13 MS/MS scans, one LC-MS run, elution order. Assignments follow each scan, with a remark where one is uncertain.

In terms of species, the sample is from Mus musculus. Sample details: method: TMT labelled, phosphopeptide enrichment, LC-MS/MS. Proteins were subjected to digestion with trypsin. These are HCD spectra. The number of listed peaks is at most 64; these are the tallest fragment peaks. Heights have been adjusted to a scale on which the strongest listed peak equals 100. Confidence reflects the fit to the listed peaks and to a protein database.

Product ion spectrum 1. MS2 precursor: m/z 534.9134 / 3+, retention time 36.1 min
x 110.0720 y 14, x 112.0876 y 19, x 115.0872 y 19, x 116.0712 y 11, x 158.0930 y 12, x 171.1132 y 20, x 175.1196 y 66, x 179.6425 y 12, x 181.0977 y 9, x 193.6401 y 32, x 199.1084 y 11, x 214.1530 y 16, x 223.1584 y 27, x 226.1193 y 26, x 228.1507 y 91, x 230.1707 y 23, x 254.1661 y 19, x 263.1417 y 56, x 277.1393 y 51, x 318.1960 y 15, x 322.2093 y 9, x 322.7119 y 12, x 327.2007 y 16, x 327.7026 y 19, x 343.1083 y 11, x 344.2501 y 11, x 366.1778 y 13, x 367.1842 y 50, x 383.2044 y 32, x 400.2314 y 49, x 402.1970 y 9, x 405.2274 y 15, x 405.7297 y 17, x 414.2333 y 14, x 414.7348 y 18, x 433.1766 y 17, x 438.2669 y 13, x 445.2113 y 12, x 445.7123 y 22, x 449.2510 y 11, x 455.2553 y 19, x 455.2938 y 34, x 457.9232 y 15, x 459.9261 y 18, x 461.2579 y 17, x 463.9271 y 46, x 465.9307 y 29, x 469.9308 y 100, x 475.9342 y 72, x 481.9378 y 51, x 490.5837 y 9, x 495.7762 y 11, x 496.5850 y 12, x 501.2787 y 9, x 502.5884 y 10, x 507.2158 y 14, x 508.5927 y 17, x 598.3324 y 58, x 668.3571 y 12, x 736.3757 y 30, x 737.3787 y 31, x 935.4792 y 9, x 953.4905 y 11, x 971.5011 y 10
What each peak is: y1 +R = 175.1196, y3 +PQ = 400.2314, y4 +T = 501.2787, y5 +P = 598.3324, b1++ +[TMT6plex]-R = 193.6401, b2++ +S[Phospho] = 277.1393, y1-NH3 = 158.0930, y3-NH3 = 383.2044, b2-H3PO4 = 455.2938, b2-H3PO4++ = 228.1507, b4-H3PO4++ = 327.2007, b4-H2O++ = 367.1842, immonium R-NH3 = 112.0876, whole tag = 230.1707
Proposed peptide: [TMT6plex]-RS[Phospho]PTSS[Phospho]PTPQR
Certainty: leaning, 75%
Other possibilities: [TMT6plex]-RS[Phospho]PTS[Phospho]SPTPQR (doubtful, 15%); [TMT6plex]-RS[Phospho]PT[Phospho]SSPTPQR (doubtful, 10%)
These differ only in where the modification sits.
Protein's organism: Mus musculus

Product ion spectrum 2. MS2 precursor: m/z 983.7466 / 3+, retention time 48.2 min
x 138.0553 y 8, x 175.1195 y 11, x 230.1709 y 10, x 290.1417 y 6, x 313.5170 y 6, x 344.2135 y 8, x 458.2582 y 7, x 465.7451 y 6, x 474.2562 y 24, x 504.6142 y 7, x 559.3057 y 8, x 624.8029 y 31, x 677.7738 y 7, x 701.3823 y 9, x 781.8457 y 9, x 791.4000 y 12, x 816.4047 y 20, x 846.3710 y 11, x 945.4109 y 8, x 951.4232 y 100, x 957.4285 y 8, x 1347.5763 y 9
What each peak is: y1 +R = 175.1195, y9 = 791.4000, y10++ +R = 474.2562, y13++ +GED = 624.8029, b1 +[TMT6plex]-N = 344.2135, b2 +N = 458.2582, b3 +T = 559.3057, b5 +AA = 701.3823, b6 +D = 816.4047, y10-NH3++ = 465.7451, whole tag = 230.1709
Proposed peptide: [TMT6plex]-NNTAADTEDEES[Phospho]DGEDRGGGTSGSLR
Certainty: tentative, 45%
Other possibilities: [TMT6plex]-NNTAADT[Phospho]EDEESDGEDRGGGTSGSLR (tentative, 40%)
These differ only in where the modification sits.
Protein's organism: Mus musculus

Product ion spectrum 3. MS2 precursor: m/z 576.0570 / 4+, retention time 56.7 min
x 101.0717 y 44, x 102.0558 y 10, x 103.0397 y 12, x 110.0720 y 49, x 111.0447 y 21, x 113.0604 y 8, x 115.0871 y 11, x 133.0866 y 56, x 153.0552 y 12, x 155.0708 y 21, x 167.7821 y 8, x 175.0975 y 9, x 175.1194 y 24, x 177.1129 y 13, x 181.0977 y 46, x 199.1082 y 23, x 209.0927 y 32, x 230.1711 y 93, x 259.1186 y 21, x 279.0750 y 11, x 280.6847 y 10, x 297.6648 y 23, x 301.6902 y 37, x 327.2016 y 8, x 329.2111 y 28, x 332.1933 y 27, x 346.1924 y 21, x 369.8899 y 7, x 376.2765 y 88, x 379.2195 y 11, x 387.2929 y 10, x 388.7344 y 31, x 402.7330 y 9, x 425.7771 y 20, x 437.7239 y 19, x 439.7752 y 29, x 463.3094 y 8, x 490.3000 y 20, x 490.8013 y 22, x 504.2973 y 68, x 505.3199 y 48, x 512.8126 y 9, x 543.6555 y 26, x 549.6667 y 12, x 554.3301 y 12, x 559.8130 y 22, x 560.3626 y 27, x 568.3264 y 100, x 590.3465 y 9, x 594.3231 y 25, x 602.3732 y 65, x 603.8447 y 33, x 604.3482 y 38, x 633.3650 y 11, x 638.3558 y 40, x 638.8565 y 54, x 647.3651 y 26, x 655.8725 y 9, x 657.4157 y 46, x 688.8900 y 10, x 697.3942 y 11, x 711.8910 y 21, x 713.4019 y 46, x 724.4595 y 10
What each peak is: y1 +K[TMT6plex] = 376.2765, y2 +E = 505.3199, y3 +P = 602.3732, y3++ = 301.6902, b5++ = 439.7752, b6++ +E = 504.2973, b7++ +Q = 568.3264, b7+++ = 379.2195, b8++ +A = 603.8447, b9++ +S = 647.3651, b4-NH3 = 724.4595, b7-NH3++ = 559.8130, b9-H2O++ = 638.3558, immonium Q = 101.0717, immonium E = 102.0558, immonium H = 110.0720, whole tag = 230.1711, b8++ iso1 = 604.3482, b9-H2O++ iso1 = 638.8565
Proposed peptide: [TMT6plex]-LRLEHEQASQPT[Phospho]PEK[TMT6plex]
Certainty: leaning, 75%
Other possibilities: [TMT6plex]-LRLEHEQAS[Phospho]QPTPEK[TMT6plex] (doubtful, 20%)
These differ only in where the modification sits.
Protein's organism: Mus musculus

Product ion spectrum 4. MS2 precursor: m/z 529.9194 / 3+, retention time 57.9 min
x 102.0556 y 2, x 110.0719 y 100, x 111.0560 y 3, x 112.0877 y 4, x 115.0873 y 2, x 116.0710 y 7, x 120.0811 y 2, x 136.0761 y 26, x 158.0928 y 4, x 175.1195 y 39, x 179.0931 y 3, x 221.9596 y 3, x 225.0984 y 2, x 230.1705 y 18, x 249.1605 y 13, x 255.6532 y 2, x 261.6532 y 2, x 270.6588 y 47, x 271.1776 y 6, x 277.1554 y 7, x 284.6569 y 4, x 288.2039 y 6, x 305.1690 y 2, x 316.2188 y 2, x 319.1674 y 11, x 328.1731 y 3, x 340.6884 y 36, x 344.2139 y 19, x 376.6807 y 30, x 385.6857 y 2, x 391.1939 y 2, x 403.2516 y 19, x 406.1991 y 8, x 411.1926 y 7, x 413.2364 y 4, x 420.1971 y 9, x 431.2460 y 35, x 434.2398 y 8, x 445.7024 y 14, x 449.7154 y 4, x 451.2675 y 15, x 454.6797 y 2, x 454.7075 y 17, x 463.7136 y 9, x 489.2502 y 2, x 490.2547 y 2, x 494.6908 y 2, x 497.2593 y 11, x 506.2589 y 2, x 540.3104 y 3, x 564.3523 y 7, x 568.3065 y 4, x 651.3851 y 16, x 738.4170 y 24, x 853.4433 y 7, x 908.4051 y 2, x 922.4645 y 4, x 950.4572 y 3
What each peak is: y1 +R = 175.1195, y2 +I = 288.2039, y3 +Y = 451.2675, y4 +I = 564.3523, y5 +S = 651.3851, y6 +S = 738.4170, y7 +D = 853.4433, b1 +[TMT6plex]-N = 344.2139, b2 +S = 431.2460, b3 +H = 568.3065, b3++ = 284.6569, y1-NH3 = 158.0928, y2-NH3 = 271.1776, y3-NH3 = 434.2398, y8-H3PO4 = 922.4645, b2-H2O = 413.2364, b4-H3PO4++ = 319.1674, b5-H3PO4++ = 376.6807, b6-H3PO4++ = 420.1971, b7-H3PO4++ = 463.7136, a1 = 316.2188, a2 = 403.2516, a3 = 540.3104, precursor-H3PO4+++ = 497.2593, SH internal = 225.0984, IY-CO internal = 249.1605, IY internal = 277.1554, immonium H = 110.0719, immonium R-NH3 = 112.0877, immonium Y = 136.0761, whole tag = 230.1705
Proposed peptide: [TMT6plex]-NSHS[Phospho]DSSIYIR
Certainty: confident, 99%
Other possibilities: none found
Protein's organism: Mus musculus

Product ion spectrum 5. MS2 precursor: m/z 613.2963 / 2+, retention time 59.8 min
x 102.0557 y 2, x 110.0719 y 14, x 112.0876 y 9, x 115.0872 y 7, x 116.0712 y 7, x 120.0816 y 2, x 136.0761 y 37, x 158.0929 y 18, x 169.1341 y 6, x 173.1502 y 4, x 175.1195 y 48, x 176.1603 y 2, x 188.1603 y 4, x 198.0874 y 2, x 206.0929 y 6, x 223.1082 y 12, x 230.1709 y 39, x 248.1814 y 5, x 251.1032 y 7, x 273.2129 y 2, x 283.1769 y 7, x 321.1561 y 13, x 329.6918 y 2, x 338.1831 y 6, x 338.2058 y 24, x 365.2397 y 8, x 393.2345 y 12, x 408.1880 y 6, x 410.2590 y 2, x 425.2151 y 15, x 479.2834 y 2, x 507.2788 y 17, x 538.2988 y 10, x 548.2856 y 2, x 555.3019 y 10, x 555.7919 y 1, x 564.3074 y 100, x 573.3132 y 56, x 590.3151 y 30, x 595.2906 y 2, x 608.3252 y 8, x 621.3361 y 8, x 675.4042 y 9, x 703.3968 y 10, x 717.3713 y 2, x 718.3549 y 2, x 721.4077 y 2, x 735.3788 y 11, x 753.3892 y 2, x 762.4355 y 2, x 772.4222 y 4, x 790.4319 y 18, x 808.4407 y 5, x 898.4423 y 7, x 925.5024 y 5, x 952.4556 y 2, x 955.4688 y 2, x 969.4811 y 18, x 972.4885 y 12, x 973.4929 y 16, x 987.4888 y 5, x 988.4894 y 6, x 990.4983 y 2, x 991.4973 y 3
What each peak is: y1 +R = 175.1195, y2 +Y = 338.1831, y3 +S = 425.2151, y4 +I = 538.2988, b1 +[TMT6plex]-Y = 393.2345, b2 +N = 507.2788, y1-NH3 = 158.0929, y2-NH3 = 321.1561, y3-NH3 = 408.1880, y5-H3PO4 = 621.3361, y6-H3PO4 = 735.3788, b3-H3PO4 = 590.3151, b4-H3PO4 = 703.3968, b5-H3PO4 = 790.4319, a1 = 365.2397, a2 = 479.2834, precursor-H3PO4++ = 564.3074, SY-CO internal = 223.1082, SY internal = 251.1032, immonium R-NH3 = 112.0876, immonium Y = 136.0761, whole tag = 230.1709
Proposed peptide: [TMT6plex]-YNT[Phospho]ISYR
Certainty: confident, 99%
Other possibilities: none found
Protein's organism: Mus musculus

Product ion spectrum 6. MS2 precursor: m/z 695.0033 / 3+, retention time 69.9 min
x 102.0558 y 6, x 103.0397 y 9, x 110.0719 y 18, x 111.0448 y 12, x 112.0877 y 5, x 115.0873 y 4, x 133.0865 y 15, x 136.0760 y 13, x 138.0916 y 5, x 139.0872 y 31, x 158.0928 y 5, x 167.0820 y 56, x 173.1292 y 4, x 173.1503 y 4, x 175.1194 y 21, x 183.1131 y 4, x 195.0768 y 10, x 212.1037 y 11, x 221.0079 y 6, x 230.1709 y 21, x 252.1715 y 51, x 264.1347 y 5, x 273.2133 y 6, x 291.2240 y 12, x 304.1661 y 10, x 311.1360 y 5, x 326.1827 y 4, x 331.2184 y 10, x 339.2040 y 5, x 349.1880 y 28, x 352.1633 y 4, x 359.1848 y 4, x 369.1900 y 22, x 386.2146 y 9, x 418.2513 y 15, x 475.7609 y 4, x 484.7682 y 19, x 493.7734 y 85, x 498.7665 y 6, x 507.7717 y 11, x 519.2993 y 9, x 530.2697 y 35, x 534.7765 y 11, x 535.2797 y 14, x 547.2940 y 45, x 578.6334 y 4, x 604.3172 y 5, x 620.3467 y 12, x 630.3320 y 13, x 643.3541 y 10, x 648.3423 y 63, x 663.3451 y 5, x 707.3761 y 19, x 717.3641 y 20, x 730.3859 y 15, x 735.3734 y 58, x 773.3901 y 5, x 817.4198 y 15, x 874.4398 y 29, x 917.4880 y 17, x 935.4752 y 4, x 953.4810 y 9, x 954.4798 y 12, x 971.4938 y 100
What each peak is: y1 +R = 175.1194, y3 +PN = 386.2146, y5 +GS = 530.2697, y6 +I = 643.3541, y7 +S = 730.3859, y8 +S = 817.4198, y9 +G = 874.4398, y10 +P = 971.4938, y11++ +P = 534.7765, b1 +[TMT6plex]-T = 331.2184, b2 +S = 418.2513, b3 +E = 547.2940, b4 +T = 648.3423, b5 +S = 735.3734, y1-NH3 = 158.0928, y3-NH3 = 369.1900, y10-H2O = 953.4810, b4-H2O = 630.3320, b5-H2O = 717.3641, b7-H3PO4 = 917.4880, a3 = 519.2993, a4 = 620.3467, a5 = 707.3761, PN internal = 212.1037, immonium E = 102.0558, immonium R-NH3 = 112.0877, whole tag = 230.1709, y11++ iso1 = 535.2797
Proposed peptide: [TMT6plex]-TSETSIS[Phospho]PPGSSIGSPNR
Certainty: confident, 98%
Other possibilities: none found
Protein's organism: Mus musculus

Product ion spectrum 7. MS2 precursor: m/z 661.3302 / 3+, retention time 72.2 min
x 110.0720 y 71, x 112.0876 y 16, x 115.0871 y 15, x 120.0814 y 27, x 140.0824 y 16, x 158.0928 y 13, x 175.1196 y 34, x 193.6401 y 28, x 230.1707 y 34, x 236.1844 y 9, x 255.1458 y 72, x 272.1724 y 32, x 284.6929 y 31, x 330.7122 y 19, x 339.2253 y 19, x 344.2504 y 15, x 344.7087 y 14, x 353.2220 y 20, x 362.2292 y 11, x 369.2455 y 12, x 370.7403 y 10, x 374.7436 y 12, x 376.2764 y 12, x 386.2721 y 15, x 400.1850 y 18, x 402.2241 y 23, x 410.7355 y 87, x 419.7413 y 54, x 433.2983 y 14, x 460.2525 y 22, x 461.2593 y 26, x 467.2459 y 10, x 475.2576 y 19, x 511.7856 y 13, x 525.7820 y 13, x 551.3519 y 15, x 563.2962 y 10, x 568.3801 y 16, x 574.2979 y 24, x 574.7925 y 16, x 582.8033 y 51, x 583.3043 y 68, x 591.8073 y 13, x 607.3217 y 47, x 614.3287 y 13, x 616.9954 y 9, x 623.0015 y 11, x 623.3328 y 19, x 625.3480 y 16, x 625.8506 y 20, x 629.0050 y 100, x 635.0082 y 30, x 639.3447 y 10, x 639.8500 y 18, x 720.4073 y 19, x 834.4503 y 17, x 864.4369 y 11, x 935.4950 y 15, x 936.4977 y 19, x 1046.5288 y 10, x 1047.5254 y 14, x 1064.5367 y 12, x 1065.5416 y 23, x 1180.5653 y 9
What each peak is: y1 +R = 175.1196, y2 +P = 272.1724, y4 +ST = 460.2525, y5 +F = 607.3217, y6 +I = 720.4073, y7 +N = 834.4503, y8 +T = 935.4950, y9 +E = 1064.5367, b1 +[TMT6plex]-R = 386.2721, b1++ = 193.6401, y1-NH3 = 158.0928, y2-NH3 = 255.1458, y9-H2O = 1046.5288, b3-H3PO4 = 568.3801, b3-H3PO4++ = 284.6929, b4-H3PO4++ = 353.2220, b5-H3PO4++ = 410.7355, b6-H3PO4++ = 475.2576, b7-H3PO4++ = 525.7820, b8-H3PO4++ = 582.8033, b9-H3PO4++ = 639.3447, immonium H = 110.0720, immonium R-NH3 = 112.0876, immonium F = 120.0814, whole tag = 230.1707, b8-H3PO4++ iso1 = 583.3043
Proposed peptide: [TMT6plex]-RLS[Phospho]HDETNIFSTPR
Certainty: confident, 99%
Other possibilities: none found
Protein's organism: Mus musculus

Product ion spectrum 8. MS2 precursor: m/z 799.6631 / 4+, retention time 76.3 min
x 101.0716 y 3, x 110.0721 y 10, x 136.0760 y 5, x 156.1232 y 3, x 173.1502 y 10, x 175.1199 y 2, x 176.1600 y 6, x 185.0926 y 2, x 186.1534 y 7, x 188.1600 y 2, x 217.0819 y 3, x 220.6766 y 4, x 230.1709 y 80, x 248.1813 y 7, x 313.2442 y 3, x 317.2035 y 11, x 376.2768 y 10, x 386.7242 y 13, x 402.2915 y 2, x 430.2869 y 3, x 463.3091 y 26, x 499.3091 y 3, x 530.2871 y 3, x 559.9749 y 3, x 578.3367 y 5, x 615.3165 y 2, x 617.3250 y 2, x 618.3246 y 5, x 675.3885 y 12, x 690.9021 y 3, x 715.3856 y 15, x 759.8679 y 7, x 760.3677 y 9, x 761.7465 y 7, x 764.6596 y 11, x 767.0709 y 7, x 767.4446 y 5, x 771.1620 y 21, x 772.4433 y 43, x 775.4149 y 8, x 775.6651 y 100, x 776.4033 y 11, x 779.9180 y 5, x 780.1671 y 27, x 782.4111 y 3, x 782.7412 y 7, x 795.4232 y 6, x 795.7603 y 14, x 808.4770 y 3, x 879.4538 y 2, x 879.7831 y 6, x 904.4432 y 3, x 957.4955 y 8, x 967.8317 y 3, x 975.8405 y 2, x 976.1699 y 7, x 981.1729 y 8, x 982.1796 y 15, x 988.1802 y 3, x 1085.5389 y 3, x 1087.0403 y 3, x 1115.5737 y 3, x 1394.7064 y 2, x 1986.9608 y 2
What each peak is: y1 +K[TMT6plex] = 376.2768, y2 +S = 463.3091, y3 +D = 578.3367, y4 +P = 675.3885, y5 +P = 772.4433, y5++ = 386.7242, b1 +[TMT6plex]-S = 317.2035, b2 +L = 430.2869, b3-H3PO4 = 499.3091, b5-H3PO4 = 715.3856, b8-H3PO4++ = 530.2871, b12-H3PO4++ = 759.8679, a2 = 402.2915, immonium Q = 101.0716, immonium Y = 136.0760, whole tag = 230.1709, b12-H3PO4++ iso1 = 760.3677
Proposed peptide: [TMT6plex]-SLS[Phospho]TDTSRQESDTVSYK[TMT6plex]PPDSK[TMT6plex]
Certainty: leaning, 65%
Other possibilities: [TMT6plex]-SLST[Phospho]DTSRQESDTVSYK[TMT6plex]PPDSK[TMT6plex] (doubtful, 20%); [TMT6plex]-SLSTDTS[Phospho]RQESDTVSYK[TMT6plex]PPDSK[TMT6plex] (doubtful, 10%)
These differ only in where the modification sits.
Protein's organism: Mus musculus

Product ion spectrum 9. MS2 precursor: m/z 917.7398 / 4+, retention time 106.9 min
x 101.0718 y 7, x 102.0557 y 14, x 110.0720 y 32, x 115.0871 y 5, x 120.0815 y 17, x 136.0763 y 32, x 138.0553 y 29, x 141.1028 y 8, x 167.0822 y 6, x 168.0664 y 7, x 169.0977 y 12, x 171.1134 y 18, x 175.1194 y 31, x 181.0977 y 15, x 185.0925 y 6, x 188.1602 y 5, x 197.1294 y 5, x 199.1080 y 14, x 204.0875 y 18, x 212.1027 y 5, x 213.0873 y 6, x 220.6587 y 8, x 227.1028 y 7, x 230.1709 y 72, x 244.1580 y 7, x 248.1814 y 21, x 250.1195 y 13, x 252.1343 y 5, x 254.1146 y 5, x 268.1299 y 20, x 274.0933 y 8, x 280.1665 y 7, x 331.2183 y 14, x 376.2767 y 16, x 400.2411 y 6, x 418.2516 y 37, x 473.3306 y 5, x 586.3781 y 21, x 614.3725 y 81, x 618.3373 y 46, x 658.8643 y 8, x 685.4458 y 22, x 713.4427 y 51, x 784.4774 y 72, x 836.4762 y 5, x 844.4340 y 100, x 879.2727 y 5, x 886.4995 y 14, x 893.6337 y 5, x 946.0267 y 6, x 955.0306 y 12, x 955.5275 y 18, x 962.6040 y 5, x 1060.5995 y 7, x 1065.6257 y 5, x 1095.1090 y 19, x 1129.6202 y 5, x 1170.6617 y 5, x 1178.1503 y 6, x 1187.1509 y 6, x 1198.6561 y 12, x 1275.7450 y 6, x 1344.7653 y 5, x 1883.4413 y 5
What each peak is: y1 +R = 175.1194, y5 = 618.3373, y7 +PE = 844.4340, y9++ +K[TMT6plex]D = 658.8643, y13++ = 886.4995, y14++ +H = 955.0306, b1 +[TMT6plex]-T = 331.2183, b2 +S = 418.2516, b4 +PV = 614.3725, b5 +V = 713.4427, b6 +A = 784.4774, b10 = 1198.6561, y14-H2O++ = 946.0267, b2-H2O = 400.2411, a4 = 586.3781, a5 = 685.4458, a10 = 1170.6617, AP-CO internal = 141.1028, SP-H2O internal = 167.0822, AP internal = 169.0977, VA internal = 171.1134, PT-H2O internal = 181.0977, SP internal = 185.0925, PV internal = 197.1294, PT internal = 199.1080, DP internal = 213.0873, EP internal = 227.1028, immonium Q = 101.0718, immonium E = 102.0557, immonium H = 110.0720, immonium F = 120.0815, whole tag = 230.1709, y14++ iso1 = 955.5275
Proposed peptide: [TMT6plex]-TSPVVAPTSEPSS[Phospho]PLHTQLLK[TMT6plex]DPEPAFQR
Certainty: leaning, 70%
Other possibilities: [TMT6plex]-TSPVVAPTSEPS[Phospho]SPLHTQLLK[TMT6plex]DPEPAFQR (doubtful, 20%); another sequence or form (doubtful, 10%)
These differ only in where the modification sits.
Protein's organism: Mus musculus

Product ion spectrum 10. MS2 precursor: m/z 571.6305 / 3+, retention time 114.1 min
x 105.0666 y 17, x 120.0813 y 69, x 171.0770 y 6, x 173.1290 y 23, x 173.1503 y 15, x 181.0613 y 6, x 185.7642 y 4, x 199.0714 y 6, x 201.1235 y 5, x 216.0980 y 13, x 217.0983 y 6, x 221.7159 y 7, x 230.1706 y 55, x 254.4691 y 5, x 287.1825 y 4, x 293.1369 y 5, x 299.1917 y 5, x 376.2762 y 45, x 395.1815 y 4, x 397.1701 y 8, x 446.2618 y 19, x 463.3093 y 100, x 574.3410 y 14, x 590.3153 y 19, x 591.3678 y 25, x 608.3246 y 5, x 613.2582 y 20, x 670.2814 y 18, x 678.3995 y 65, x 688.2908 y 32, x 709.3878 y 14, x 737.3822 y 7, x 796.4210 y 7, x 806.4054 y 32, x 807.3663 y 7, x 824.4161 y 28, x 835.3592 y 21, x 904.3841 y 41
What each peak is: y1 +K[TMT6plex] = 376.2762, y2 +S = 463.3093, y3 +Q = 591.3678, y4 +S = 678.3995, b1 +[TMT6plex]-S[Phospho] = 397.1701, b4 +FSG = 688.2908, b5 +F = 835.3592, y3-NH3 = 574.3410, y3-H2O++ = 287.1825, b2-H3PO4 = 446.2618, b3-H2O = 613.2582, b4-H3PO4 = 590.3153, b4-H2O = 670.2814, b5-H3PO4 = 737.3822, b6-H3PO4 = 824.4161, b6-H2O = 904.3841, a5 = 807.3663, SI-CO internal = 173.1290, SI internal = 201.1235, SQ internal = 216.0980, immonium F = 120.0813, whole tag = 230.1706
Proposed peptide: [TMT6plex]-S[Phospho]FSGFSISQSK[TMT6plex]
Certainty: confident, 99%
Other possibilities: none found

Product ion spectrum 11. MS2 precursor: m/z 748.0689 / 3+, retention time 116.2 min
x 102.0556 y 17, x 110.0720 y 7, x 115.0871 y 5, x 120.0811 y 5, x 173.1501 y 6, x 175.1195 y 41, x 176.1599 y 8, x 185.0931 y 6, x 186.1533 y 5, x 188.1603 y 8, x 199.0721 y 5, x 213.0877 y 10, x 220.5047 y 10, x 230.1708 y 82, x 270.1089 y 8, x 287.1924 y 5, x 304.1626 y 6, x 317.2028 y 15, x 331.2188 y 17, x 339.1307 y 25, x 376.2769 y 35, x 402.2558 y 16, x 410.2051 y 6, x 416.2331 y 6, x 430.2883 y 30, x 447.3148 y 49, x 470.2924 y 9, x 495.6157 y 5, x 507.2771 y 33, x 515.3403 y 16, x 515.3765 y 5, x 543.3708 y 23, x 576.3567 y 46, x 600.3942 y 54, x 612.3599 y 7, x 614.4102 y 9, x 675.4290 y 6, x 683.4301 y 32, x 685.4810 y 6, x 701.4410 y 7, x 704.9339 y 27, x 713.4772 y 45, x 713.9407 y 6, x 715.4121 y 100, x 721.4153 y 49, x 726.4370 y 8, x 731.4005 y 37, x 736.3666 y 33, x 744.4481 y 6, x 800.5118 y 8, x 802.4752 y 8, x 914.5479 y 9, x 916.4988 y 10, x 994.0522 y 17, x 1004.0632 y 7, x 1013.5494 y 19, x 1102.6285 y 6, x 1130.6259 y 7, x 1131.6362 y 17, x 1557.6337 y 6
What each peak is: y1 +R = 175.1195, y2 +E = 304.1626, y6 = 736.3666, y11++ = 731.4005, b1 +[TMT6plex]-T = 331.2188, b2 +A = 402.2558, b3 +L = 515.3403, b4 +V = 614.4102, b5-H3PO4 = 683.4301, b10-H3PO4++ = 704.9339, precursor-H3PO4+++ = 715.4121, PGK[TMT6plex]VD internal = 726.4370, immonium E = 102.0556, whole tag = 230.1708
Proposed peptide: [TMT6plex]-TALVS[Phospho]PGK[TMT6plex]VDLMTSER
Certainty: confident, 99%
Other possibilities: none found
Protein's organism: Mus musculus

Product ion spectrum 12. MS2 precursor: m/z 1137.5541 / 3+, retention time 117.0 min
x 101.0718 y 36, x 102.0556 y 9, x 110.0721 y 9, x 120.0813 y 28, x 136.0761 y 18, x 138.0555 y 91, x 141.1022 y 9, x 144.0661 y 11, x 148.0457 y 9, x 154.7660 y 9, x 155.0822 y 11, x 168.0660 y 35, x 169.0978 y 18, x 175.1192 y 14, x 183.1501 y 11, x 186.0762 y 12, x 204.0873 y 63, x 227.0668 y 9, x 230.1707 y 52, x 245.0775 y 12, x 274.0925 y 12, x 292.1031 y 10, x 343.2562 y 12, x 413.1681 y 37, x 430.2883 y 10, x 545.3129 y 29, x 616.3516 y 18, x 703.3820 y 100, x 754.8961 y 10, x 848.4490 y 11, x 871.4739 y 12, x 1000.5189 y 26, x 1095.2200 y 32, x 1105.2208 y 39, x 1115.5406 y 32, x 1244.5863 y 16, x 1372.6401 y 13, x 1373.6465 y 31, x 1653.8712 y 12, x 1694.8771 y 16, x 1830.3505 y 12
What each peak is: y1 +R = 175.1192, b1 +[TMT6plex]-L = 343.2562, b2 +S = 430.2883, b3 +D = 545.3129, b4 +A = 616.3516, b5 +S = 703.3820, b7 +PA = 871.4739, b8 +E = 1000.5189, b9 +D = 1115.5406, b10 +E = 1244.5863, b11 +Q = 1372.6401, y16-H3PO4 = 1694.8771, PAED internal = 413.1681, immonium Q = 101.0718, immonium E = 102.0556, immonium F = 120.0813, whole tag = 230.1707
Proposed peptide: [TMT6plex]-LSDASPAEDEQFVPAPLNVAETSSS[Phospho]VRER
Certainty: doubtful, 25%
Other possibilities: [TMT6plex]-LSDASPAEDEQFVPAPLNVAETSS[Phospho]SVRER (doubtful, 25%); [TMT6plex]-LSDASPAEDEQFVPAPLNVAETS[Phospho]SSVRER (doubtful, 25%); [TMT6plex]-LSDASPAEDEQFVPAPLNVAET[Phospho]SSSVRER (doubtful, 15%)
These differ only in where the modification sits.
Protein's organism: Mus musculus

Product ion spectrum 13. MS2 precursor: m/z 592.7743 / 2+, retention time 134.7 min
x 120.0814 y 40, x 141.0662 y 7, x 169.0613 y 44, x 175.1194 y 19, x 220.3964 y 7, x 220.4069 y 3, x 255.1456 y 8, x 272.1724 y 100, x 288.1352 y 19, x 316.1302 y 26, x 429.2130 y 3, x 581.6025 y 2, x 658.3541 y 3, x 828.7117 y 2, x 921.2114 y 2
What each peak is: y1 +R = 175.1194, y2 +P = 272.1724, y6 = 658.3541, y2-NH3 = 255.1456, b2-H3PO4 = 169.0613, b3-H3PO4 = 316.1302, b4-H3PO4 = 429.2130, immonium F = 120.0814
Proposed peptide: [Acetyl]-S[Phospho]GFLASLDPR
Certainty: confident, 99%
Other possibilities: none found
Protein's organism: Mus musculus